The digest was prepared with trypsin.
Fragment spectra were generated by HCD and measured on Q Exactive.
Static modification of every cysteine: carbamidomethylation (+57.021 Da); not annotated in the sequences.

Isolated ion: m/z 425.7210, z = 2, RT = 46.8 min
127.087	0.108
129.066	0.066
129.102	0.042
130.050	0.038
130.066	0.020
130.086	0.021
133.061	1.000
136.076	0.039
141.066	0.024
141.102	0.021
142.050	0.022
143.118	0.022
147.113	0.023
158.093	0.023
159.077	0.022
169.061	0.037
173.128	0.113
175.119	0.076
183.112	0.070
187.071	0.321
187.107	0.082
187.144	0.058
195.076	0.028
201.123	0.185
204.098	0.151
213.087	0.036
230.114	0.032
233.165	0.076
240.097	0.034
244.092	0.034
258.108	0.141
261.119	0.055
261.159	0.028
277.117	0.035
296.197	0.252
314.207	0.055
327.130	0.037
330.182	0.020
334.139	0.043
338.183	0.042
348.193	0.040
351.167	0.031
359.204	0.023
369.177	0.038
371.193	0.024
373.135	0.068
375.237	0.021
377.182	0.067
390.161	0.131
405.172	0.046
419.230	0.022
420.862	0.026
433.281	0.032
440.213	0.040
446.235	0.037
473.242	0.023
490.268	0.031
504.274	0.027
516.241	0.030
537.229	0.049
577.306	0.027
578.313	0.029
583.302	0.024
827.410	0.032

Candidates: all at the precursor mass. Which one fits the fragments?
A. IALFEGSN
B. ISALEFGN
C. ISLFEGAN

C: ISLFEGAN. Per candidate, the matched b and y ions number 2 for A, 2 for B and 7 for C.

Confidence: confident, 99%
What each peak is: 133.061 y1; 204.098 y2; 261.119 y3; 390.161 y4; 537.229 y5; 201.123 b2; 314.207 b3; 187.071 y2-17; 244.092 y3-17; 373.135 y4-17; 183.112 b2-18; 296.197 b3-18; 173.128 a2; 129.066 int GA; 233.165 int LF-28; 240.097 int EGA-18; 258.108 int EGA; 261.159 int LF; 277.117 int FE; 330.182 int SLF-18; 334.139 int FEG; 348.193 int SLF